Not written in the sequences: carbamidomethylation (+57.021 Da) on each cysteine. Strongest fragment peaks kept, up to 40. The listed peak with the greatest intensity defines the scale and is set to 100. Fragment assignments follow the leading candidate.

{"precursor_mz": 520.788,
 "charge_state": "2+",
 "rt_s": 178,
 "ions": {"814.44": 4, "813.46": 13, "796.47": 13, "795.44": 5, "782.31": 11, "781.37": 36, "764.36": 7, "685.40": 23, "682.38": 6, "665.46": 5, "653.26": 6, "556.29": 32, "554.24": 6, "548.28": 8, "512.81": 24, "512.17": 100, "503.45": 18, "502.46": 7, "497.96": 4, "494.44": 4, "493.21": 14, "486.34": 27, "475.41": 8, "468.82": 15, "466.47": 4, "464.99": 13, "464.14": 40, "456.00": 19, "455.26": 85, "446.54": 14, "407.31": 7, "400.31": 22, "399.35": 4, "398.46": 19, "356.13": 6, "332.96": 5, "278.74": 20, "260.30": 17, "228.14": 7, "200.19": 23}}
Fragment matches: 260.30 -> y2; 548.28 -> y4; 685.40 -> y5; 813.46 -> y6; 407.31 -> y6++; 464.14 -> y7++; 228.14 -> b2; 356.13 -> b3; 493.21 -> b4; 653.26 -> b5; 781.37 -> b6; 455.26 -> b7++; 795.44 -> y6-H2O; 796.47 -> y6-NH3; 764.36 -> b6-NH3; 200.19 -> a2; 512.17 -> parent-H2O++; 782.31 -> b6 isotope; 814.44 -> y6 isotope
Proposed peptide: NIQHCKKL, 0.99
Chemical formula: C44H77N15O12S
Calculated monoisotopic mass: 1039.5597 Da
Explained intensity: 60%
From protein: Alpha-1-antitrypsin (SERPINA1, P01009)
Protein positions: 252-259
Organism: Homo sapiens
Measured neutral mass: 1039.561 Da
Order not shown by the fragments: none

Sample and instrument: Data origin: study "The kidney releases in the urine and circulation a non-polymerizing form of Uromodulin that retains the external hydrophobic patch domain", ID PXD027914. Species: Homo sapiens. Proteolysis: chymotrypsin. Fragmentation technique: CID. Low-resolution MS/MS; allow 0.5 m/z on fragment masses.